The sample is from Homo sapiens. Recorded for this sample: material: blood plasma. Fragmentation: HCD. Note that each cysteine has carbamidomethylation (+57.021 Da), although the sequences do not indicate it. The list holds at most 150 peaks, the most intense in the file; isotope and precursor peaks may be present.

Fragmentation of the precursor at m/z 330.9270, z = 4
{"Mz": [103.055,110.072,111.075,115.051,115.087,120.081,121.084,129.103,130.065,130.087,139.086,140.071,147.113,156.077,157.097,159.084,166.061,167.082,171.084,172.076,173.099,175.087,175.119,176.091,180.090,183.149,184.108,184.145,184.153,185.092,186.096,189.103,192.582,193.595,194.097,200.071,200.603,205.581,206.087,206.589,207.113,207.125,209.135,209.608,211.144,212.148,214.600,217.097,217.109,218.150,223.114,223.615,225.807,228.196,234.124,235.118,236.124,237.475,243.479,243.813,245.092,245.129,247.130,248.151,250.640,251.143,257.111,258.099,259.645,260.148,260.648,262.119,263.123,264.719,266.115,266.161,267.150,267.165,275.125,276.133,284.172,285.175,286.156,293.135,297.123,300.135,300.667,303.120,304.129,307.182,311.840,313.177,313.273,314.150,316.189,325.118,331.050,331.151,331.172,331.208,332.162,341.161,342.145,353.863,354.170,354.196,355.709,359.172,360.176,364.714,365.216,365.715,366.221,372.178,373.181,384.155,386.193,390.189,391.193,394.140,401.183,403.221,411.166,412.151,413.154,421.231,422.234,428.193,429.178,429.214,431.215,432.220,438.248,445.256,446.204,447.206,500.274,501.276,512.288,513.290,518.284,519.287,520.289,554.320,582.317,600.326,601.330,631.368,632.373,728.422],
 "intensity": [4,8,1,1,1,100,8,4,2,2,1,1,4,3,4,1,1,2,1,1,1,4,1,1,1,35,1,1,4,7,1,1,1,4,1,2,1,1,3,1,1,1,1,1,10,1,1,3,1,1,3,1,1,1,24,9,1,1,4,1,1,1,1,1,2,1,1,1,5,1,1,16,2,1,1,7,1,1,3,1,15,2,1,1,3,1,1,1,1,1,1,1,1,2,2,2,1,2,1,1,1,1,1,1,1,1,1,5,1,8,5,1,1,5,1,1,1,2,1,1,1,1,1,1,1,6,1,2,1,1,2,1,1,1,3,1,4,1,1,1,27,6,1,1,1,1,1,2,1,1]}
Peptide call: NFPSFPLPHHK
Confidence: 0.99
Molecular formula: C64H89N17O14
Error: +1.1 ppm
Matched intensity: 82%
Protein's organism: Homo sapiens
Observed mass: 1319.679 Da
Order not shown by the fragments: N1-F2
Ion assignments: 110.07 -> imm. H; 111.08 -> imm. H+i; 120.08 -> imm. F; 121.08 -> imm. F+i; 129.10 -> y1-H2O; 130.09 -> y1-NH3; 147.11 -> y1; 157.10 -> int. PS-CO; 167.08 -> int. PS-H2O; 183.15 -> int. PL-CO; 184.15 -> int. PL-CO+i; 185.09 -> int. PS; 186.10 -> int. PS+i; 207.13 -> int. PH-CO; 211.14 -> int. PL; 212.15 -> int. PL+i; 234.12 -> a2; 235.12 -> int. PH; 236.12 -> int. PH+i; 243.48 -> y6(3+); 243.81 -> y6(3+)+i; 245.09 -> b2-NH3; 245.13 -> int. FP; 247.13 -> int. HH-CO; 259.65 -> y4(2+); 260.15 -> y4(2+)+i; 260.65 -> y4(2+)+2i; 262.12 -> b2; 263.12 -> b2+i; 266.16 -> y2-H2O; 267.17 -> y2-H2O+i; 275.13 -> int. HH; 284.17 -> y2; 285.18 -> y2+i; 314.15 -> int. FPS-H2O; 316.19 -> y5(2+); 332.16 -> int. FPS; 341.16 -> b3-H2O; 342.15 -> b3-NH3; 353.86 -> y9(3+); 354.20 -> y9(3+)+i; 359.17 -> b3; 360.18 -> b3+i; 364.71 -> y6(2+); 365.22 -> y6(2+)+i; 365.72 -> y6(2+)+2i; 372.18 -> int. PHH; 373.18 -> int. PHH+i; 403.22 -> y3-H2O; 421.23 -> y3; 422.23 -> y3+i; 428.19 -> b4-H2O; 429.18 -> b4-NH3; 429.21 -> int. PSFP; 438.25 -> y7(2+); 445.26 -> int. PLPH; 446.20 -> b4; 447.21 -> b4+i; 500.27 -> y4-H2O; 501.28 -> y4-H2O+i; 518.28 -> y4; 519.29 -> y4+i; 520.29 -> y4+2i; 582.32 -> int. PLPHH; 631.37 -> y5; 632.37 -> y5+i; 728.42 -> y6